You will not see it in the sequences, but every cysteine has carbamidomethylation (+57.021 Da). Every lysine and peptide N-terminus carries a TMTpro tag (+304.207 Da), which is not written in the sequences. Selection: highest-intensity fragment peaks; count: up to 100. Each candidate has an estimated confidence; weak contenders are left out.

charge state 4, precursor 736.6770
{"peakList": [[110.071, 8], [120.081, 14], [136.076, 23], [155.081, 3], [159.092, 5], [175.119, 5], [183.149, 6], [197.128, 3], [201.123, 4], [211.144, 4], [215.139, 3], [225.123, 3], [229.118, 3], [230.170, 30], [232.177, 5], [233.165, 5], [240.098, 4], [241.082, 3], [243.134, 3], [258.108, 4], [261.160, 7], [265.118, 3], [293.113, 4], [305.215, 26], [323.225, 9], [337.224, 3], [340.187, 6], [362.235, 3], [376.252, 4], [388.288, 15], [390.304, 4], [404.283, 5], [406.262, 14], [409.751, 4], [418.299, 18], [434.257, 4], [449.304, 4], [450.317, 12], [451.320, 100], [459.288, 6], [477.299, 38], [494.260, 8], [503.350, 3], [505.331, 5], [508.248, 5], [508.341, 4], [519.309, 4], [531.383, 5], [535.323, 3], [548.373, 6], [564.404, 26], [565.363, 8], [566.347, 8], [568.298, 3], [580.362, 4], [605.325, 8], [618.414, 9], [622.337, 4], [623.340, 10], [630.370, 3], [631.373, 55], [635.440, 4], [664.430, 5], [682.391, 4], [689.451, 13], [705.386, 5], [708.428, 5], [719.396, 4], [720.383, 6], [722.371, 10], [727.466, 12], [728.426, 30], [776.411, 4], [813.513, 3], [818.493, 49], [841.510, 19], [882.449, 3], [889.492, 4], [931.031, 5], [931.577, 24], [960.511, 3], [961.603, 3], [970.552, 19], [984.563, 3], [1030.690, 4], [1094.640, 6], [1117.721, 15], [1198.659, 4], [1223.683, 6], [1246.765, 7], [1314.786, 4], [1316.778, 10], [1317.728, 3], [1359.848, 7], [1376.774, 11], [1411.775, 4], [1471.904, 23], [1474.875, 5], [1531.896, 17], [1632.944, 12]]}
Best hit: TAPGPLELDLTGDLESFKK - 99%
PTMs: only the fixed ones | Chemical formula: C115[13C]21H222N24[15N]6O40 | Calculated monoisotopic mass: 2942.6786 Da | Share of listed intensity explained: 43% | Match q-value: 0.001 | From protein: Rho GDP-dissociation inhibitor 1 (Arhgdia, Q99PT1) | Location: 81-99 | Organism: Mus musculus | Measured neutral mass: 2942.679 Da | Termini: one end was not made by the enzyme
Identified fragments: {"120.081": "immonium F", "305.215": "intact tag", "340.187": "PLE internal", "406.262": "b1", "449.304": "a2", "451.320": "y1", "459.288": "b2-H2O", "477.299": "b2", "494.260": "PGPLE internal", "568.298": "PLELD internal", "631.373": "b4", "728.426": "b5", "813.513": "a6", "841.510": "b6", "931.031": "y11++", "970.552": "b7", "1030.690": "y3", "1117.721": "y4", "1198.659": "b9", "1246.765": "y5", "1359.848": "y6", "1474.875": "y7", "1531.896": "y8", "1632.944": "y9"}

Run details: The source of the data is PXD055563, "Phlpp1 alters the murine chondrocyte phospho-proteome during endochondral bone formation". The sample was taken from Mus musculus. Experimental condition: material: chondrocytes; extract: total protein (unenriched); fraction: 07. Proteins were cut into peptides with trypsin. Data acquired on Orbitrap Fusion Lumos.